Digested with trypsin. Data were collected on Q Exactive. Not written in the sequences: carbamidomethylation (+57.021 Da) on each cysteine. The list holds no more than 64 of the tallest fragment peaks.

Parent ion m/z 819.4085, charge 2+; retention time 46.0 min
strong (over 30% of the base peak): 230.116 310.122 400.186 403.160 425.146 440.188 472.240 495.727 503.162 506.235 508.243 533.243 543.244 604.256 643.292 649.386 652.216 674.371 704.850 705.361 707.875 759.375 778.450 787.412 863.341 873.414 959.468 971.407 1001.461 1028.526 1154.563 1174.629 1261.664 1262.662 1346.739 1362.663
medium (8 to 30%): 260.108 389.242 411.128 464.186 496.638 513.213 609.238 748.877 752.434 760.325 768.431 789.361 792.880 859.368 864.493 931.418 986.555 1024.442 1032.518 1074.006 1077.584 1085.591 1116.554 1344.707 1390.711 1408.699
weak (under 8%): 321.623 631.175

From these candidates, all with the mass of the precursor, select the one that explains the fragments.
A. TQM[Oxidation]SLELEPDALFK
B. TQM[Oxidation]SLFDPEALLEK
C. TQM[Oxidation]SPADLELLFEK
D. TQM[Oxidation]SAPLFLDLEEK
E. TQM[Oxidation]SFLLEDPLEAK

The answer is C. The counts of b and y ions that match are 6 for A, 8 for B, 10 for C, 7 for D and 6 for E.

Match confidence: almost certain, 99%
Peaks accounted for:
m/z 230.116: b2
m/z 464.186: b4
m/z 649.386: y5
m/z 704.850: y12++
m/z 778.450: y6
m/z 787.412: precursor-CH4SO++
m/z 971.407: b9-H2O
m/z 1077.584: y9
m/z 1174.629: y10
m/z 1261.664: y11
m/z 1344.707: y12-CH4SO
m/z 1362.663: b12
m/z 1390.711: y12-H2O
m/z 1408.699: y12